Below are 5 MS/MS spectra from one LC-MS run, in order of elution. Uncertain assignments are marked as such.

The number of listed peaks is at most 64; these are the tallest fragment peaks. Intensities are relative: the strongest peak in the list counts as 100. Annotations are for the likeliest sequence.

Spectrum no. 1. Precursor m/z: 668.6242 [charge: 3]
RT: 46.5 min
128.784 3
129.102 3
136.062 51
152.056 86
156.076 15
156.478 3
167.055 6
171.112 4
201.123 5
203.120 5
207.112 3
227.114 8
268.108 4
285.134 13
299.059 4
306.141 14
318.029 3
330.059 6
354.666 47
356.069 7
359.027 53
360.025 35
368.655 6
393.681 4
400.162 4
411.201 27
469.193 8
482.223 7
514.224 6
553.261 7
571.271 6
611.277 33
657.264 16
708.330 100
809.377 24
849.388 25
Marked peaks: 156.076 is y1; 227.114 is y2; 514.224 is y5; 611.277 is y6; 306.141 is y6(2+); 708.330 is y7; 354.666 is y7(2+); 809.377 is y8; 285.134 is b2; 400.162 is b3; 657.264 is b6-H3PO4; 201.123 is int VT; 482.223 is int PPSAE; 553.261 is int PPSAEA
Candidate: FHDTSS[+79.9663]PLMVTPPSAEAH [moderate]; or FHDTS[+79.9663]SPLMVTPPSAEAH [very weak]; or FHDT[+79.9663]SSPLMVTPPSAEAH [very weak]
Too few site-determining ions to place the modification firmly.
Source protein: Epidermal growth factor receptor substrate 15-like 1 (EPS15L1, Q9UBC2)

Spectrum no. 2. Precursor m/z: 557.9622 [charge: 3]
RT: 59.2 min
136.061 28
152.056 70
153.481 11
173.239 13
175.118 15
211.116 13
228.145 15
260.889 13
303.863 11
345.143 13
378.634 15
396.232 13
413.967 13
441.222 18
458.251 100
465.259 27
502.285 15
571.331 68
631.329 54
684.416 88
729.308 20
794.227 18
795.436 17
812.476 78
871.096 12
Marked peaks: 175.118 is y1; 458.251 is y3; 571.331 is y4; 684.416 is y5; 812.476 is y6; 228.145 is b2; 396.232 is b4; 441.222 is y3-NH3; 795.436 is y6-NH3; 211.116 is b2-NH3; 465.259 is b5-H3PO4; 729.308 is b7-H2O; 502.285 is b10-H3PO4(2+)
Candidate: ARPAS[+79.9663]PSLQLLPWR [very strong]
Intensity explained: 64% | Backbone bonds with an ion: 7 of 13 | Source protein: RelA-associated inhibitor (PPP1R13L, Q8WUF5) | Order not fixed by the main ion series: A1-R2, P3-A4, S5-L8, P12-W13

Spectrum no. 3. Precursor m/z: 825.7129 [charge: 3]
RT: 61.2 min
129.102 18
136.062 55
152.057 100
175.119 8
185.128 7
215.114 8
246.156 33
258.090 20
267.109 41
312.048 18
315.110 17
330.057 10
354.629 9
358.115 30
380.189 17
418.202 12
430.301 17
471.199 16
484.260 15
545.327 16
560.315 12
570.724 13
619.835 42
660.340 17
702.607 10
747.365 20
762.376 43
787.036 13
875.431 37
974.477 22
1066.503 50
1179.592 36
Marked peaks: 175.119 is y1; 246.156 is y2; 418.202 is y4; 660.340 is y6; 747.365 is y7; 875.431 is y8; 974.477 is y9; 570.724 is b11-H2O(2+); 1066.503 is b21-H3PO4(2+)
Candidate: N[+0.9840]GNHVANS[+79.9663]PVSIMVVQSEIGDAR [moderate]; or NGN[+0.9840]HVANS[+79.9663]PVSIMVVQSEIGDAR [very weak]; or NGNHVAN[+0.9840]S[+79.9663]PVSIMVVQSEIGDAR [very weak]

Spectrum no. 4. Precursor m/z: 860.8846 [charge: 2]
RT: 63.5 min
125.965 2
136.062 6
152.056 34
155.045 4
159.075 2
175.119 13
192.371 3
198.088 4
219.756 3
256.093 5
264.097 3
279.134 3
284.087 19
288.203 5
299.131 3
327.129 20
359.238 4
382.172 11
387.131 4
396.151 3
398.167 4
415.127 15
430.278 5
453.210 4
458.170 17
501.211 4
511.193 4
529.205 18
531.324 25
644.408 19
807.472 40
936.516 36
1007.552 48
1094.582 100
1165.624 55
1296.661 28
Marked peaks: 175.119 is y1; 288.203 is y2; 359.238 is y3; 430.278 is y4; 531.324 is y5; 644.408 is y6; 807.472 is y7; 936.516 is y8; 1007.552 is y9; 159.075 is b2; 198.088 is b3-H2O; 327.129 is b4-H2O; 458.170 is b5-H2O; 529.205 is b6-H2O
Candidate: ASGEMAS[+79.9663]AQ[+0.9840]YITAALR [strong]
Intensity explained: 45% | Backbone bonds with an ion: 10 of 15 | Source protein: Ubiquitin carboxyl-terminal hydrolase 14 (USP14, P54578) | Order not fixed by the main ion series: A1-S2, G3-S7

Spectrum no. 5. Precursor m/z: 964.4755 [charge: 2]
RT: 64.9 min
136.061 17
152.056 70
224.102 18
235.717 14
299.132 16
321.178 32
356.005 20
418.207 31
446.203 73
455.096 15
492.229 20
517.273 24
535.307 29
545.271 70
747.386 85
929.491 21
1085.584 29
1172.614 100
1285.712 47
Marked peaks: 321.178 is y3; 535.307 is y5; 747.386 is y7; 299.132 is b4; 446.203 is b5; 545.271 is b6; 929.491 is y9-H3PO4; 1085.584 is y11-H3PO4; 1172.614 is y12-H3PO4; 224.102 is b3-H2O; 418.207 is a5; 517.273 is a6
Candidate: PSGGFVISGVLS[+79.9663]PDTISSK [very strong]
Intensity explained: 72% | Backbone bonds with an ion: 6 of 18 | Source protein: Centromere protein C (CENPC, Q03188) | Order not fixed by the main ion series: P1-G4, I7-S12, P13-D14, T15-I16, S17-K19

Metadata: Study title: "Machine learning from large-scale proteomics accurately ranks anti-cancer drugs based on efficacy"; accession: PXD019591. The analysed material came from Homo sapiens. Proteomic and phosphoproteomic profiling of a panel of AML, esophageal and hepatocellular carcinoma cell lines, each grown in three independent cultures, to train a machine learning model that ranks anti-cancer drugs by efficacy. Runs are basal profiles without drug treatment. Conditions of this sample: material: cancer cell line. The proteins underwent trypsin digestion. Spectrometer: Q Exactive Plus.